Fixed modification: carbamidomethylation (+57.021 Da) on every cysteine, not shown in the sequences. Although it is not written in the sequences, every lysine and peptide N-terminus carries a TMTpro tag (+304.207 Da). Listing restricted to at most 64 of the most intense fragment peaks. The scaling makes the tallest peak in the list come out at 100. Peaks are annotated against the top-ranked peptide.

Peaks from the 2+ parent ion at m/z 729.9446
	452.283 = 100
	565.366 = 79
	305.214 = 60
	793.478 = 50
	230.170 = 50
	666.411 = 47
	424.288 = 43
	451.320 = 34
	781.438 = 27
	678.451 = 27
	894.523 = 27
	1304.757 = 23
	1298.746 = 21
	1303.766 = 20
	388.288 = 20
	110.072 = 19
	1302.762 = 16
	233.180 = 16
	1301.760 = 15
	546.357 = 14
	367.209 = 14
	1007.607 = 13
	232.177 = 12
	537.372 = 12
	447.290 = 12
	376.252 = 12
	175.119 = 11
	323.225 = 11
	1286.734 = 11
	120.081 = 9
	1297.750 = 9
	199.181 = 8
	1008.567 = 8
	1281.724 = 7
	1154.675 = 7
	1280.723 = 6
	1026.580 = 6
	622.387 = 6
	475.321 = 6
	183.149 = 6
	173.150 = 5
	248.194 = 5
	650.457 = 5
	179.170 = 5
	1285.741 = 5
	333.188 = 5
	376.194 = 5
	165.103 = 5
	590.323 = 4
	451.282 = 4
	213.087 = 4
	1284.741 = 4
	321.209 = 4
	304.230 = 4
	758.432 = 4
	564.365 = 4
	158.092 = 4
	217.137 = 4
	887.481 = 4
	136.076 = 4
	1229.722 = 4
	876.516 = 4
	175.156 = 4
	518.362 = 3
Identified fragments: y1 451.320, y3 666.411, y4 781.438, y6 1007.607, b1 452.283, b2 565.366, b3 678.451, b4 793.478, b5 894.523, b6 1008.567, b5-18 876.516, a1 424.288, a2 537.372, a3 650.457, Imm-F 120.081, cleaved tag 305.214
Peptide: FLLDTNK (90%); alternatively FIIDNTK (10%)
More than one peptide fits the precursor and some of the fragments.
Modified residues: only the fixed ones
Molecular formula: C55[13C]14H113N11[15N]4O18
Bonds covered: 6 of 6
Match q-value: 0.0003
Protein match: DNA replication licensing factor MCM6 (MCM6, Q14566)
Observed mass: 1457.875 Da
Order taken from the database: none

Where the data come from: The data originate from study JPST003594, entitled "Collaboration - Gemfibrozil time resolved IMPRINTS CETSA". The sample analysed here came from Homo sapiens. Sample conditions: strain: PC3; fraction: 18. Proteolytic enzyme: trypsin. MS/MS on Q Exactive, fragmentation by HCD.